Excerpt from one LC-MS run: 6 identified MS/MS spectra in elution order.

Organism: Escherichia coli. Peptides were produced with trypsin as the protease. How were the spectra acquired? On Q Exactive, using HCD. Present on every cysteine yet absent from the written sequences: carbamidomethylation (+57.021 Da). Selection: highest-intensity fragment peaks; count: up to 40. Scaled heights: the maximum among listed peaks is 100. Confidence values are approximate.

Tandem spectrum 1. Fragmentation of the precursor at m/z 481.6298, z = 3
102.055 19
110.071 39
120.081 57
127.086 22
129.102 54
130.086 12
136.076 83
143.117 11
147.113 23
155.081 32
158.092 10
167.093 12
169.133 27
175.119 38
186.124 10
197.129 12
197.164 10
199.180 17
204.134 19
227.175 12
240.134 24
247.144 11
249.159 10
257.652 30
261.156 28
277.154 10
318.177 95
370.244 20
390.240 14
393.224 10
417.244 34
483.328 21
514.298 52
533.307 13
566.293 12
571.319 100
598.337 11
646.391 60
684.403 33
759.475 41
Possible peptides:
#1 KQILYLLGPVGGGK	high, 99%
Fragment ions:
102.055 19 none
110.071 39 none
120.081 57 b2-H2O^2
127.086 22 int. GP-CO
129.102 54 y1-H2O
130.086 12 y1-NH3
136.076 83 Y immonium
143.117 11 none
147.113 23 y1
155.081 32 int. GP
158.092 10 none
167.093 12 none
169.133 27 int. PV-CO
175.119 38 none
186.124 10 y2-H2O
197.129 12 int. PV
197.164 10 none
199.180 17 int. IL-CO
204.134 19 y2
227.175 12 int. IL
240.134 24 b2-NH3
247.144 11 none
249.159 10 int. LY-CO
257.652 30 y6^2
261.156 28 y3
277.154 10 int. LY
318.177 95 y4
370.244 20 b3
390.240 14 int. ILY
393.224 10 none
417.244 34 y5
483.328 21 b4
514.298 52 y6
533.307 13 none
566.293 12 none
571.319 100 y7
598.337 11 none
646.391 60 b5
684.403 33 y8
759.475 41 b6

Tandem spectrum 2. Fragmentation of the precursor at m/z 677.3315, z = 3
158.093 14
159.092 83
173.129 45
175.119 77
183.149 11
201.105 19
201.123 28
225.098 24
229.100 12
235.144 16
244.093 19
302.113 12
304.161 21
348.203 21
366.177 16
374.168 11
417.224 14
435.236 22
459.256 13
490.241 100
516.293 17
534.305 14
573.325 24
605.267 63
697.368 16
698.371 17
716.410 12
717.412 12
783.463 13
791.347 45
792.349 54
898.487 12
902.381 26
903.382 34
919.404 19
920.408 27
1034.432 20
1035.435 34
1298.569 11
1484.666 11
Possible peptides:
#1 LSPLHSVYVDQWDWER	high, 99%
Fragment ions:
158.093 14 y1-NH3
159.092 83 W immonium
173.129 45 a2
175.119 77 y1
183.149 11 none
201.105 19 none
201.123 28 b2
225.098 24 int. HS
229.100 12 none
235.144 16 none
244.093 19 int. DQ
302.113 12 int. WD
304.161 21 y2
348.203 21 int. PLH
366.177 16 none
374.168 11 none
417.224 14 none
435.236 22 int. SPLH
459.256 13 none
490.241 100 y3
516.293 17 none
534.305 14 int. PLHSV
573.325 24 none
605.267 63 y4
697.368 16 int. PLHSVY
698.371 17 none
716.410 12 b7-H2O
717.412 12 none
783.463 13 none
791.347 45 y5
792.349 54 none
898.487 12 none
902.381 26 y6-NH3
903.382 34 none
919.404 19 y6
920.408 27 none
1034.432 20 y7
1035.435 34 none
1298.569 11 none
1484.666 11 none

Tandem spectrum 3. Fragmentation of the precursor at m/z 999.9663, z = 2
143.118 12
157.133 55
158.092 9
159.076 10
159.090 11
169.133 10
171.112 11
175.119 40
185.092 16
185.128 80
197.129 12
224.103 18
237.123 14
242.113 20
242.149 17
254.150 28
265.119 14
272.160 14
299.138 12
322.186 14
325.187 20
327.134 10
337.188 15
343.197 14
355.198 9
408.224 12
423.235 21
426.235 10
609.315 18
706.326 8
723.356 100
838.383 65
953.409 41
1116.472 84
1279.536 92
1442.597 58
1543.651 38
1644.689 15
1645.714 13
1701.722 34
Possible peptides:
#1 IALGTTYYYDDNWTFR	high, 99%
Fragment ions:
143.118 12 int. LG-CO
157.133 55 a2
158.092 9 y1-NH3
159.076 10 int. GT
159.090 11 W immonium
169.133 10 none
171.112 11 int. LG
175.119 40 y1
185.092 16 none
185.128 80 b2
197.129 12 none
224.103 18 none
237.123 14 int. TY-CO
242.113 20 none
242.149 17 int. ALG
254.150 28 int. LGT-H2O
265.119 14 int. TY
272.160 14 int. LGT
299.138 12 int. YY-CO
322.186 14 y2
325.187 20 none
327.134 10 int. YY
337.188 15 none
343.197 14 int. ALGT
355.198 9 none
408.224 12 none
423.235 21 y3
426.235 10 none
609.315 18 y4
706.326 8 y5-NH3
723.356 100 y5
838.383 65 y6
953.409 41 y7
1116.472 84 y8
1279.536 92 y9
1442.597 58 y10
1543.651 38 y11
1644.689 15 y12
1645.714 13 none
1701.722 34 y13

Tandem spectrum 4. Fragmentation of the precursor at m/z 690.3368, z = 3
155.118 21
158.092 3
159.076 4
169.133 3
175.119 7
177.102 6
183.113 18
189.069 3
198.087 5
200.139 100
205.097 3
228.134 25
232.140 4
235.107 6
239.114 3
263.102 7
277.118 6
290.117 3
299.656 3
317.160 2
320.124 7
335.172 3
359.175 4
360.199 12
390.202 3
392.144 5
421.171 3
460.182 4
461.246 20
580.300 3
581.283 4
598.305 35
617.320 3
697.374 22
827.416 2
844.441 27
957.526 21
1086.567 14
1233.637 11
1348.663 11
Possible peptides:
#1 NIMGTGFDFELFVHTGAGR	high, 99%
Fragment ions:
155.118 21 none
158.092 3 y1-NH3
159.076 4 int. GT
169.133 3 none
175.119 7 y1
177.102 6 int. GF-CO
183.113 18 none
189.069 3 int. MG
198.087 5 none
200.139 100 a2
205.097 3 int. GF
228.134 25 b2
232.140 4 y2
235.107 6 int. FD-CO
239.114 3 int. HT
263.102 7 int. FD
277.118 6 int. FE
290.117 3 int. MGT
299.656 3 y6^2
317.160 2 none
320.124 7 int. GFD
335.172 3 none
359.175 4 b3
360.199 12 y4
390.202 3 int. FEL
392.144 5 int. DFE
421.171 3 int. TGFD
460.182 4 none
461.246 20 y5
580.300 3 y6-H2O
581.283 4 y6-NH3
598.305 35 y6
617.320 3 y11^2
697.374 22 y7
827.416 2 none
844.441 27 y8
957.526 21 y9
1086.567 14 y10
1233.637 11 y11
1348.663 11 y12

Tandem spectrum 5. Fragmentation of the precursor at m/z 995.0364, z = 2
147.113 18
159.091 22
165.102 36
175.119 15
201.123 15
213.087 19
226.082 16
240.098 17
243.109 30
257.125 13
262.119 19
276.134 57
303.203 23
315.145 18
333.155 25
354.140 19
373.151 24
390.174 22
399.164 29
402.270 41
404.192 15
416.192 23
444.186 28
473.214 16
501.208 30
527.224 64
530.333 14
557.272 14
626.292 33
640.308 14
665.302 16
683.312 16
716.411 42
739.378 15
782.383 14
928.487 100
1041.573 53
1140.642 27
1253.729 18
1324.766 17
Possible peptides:
#1 FQQNFALVLPDWQVGVK	high, 99%
Fragment ions:
147.113 18 y1
159.091 22 W immonium
165.102 36 none
175.119 15 none
201.123 15 none
213.087 19 int. PD
226.082 16 none
240.098 17 none
243.109 30 int. QN
257.125 13 int. QQ
262.119 19 int. NF
276.134 57 b2
303.203 23 y3
315.145 18 int. WQ
333.155 25 int. NFA
354.140 19 none
373.151 24 none
390.174 22 int. QNF
399.164 29 int. PDW
402.270 41 y4
404.192 15 b3
416.192 23 none
444.186 28 none
473.214 16 none
501.208 30 b4-NH3
527.224 64 int. PDWQ
530.333 14 y5
557.272 14 none
626.292 33 int. PDWQV
640.308 14 none
665.302 16 b5
683.312 16 int. PDWQVG
716.411 42 y6
739.378 15 none
782.383 14 none
928.487 100 y8
1041.573 53 y9
1140.642 27 y10
1253.729 18 y11
1324.766 17 y12

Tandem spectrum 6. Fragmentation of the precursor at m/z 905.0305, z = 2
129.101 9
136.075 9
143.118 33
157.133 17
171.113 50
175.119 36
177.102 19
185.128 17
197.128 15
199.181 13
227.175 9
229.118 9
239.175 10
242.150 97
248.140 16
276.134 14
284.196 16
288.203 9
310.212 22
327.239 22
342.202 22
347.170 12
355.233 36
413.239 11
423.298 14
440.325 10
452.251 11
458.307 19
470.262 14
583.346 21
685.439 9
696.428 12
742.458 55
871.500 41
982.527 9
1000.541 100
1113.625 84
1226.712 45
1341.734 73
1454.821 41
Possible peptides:
#1 GLALLDLIEEGNLGLIR	high, 99%
Fragment ions:
129.101 9 none
136.075 9 none
143.118 33 a2
157.133 17 int. LA-CO
171.113 50 b2
175.119 36 y1
177.102 19 none
185.128 17 int. LA
197.128 15 none
199.181 13 int. LL-CO
227.175 9 int. LL
229.118 9 int. LD
239.175 10 none
242.150 97 b3
248.140 16 none
276.134 14 none
284.196 16 int. LGL
288.203 9 y2
310.212 22 none
327.239 22 a4
342.202 22 int. LLD
347.170 12 none
355.233 36 b4
413.239 11 int. ALLD
423.298 14 none
440.325 10 none
452.251 11 none
458.307 19 y4
470.262 14 none
583.346 21 b6
685.439 9 y6
696.428 12 b7
742.458 55 y7
871.500 41 y8
982.527 9 y9-H2O
1000.541 100 y9
1113.625 84 y10
1226.712 45 y11
1341.734 73 y12
1454.821 41 y13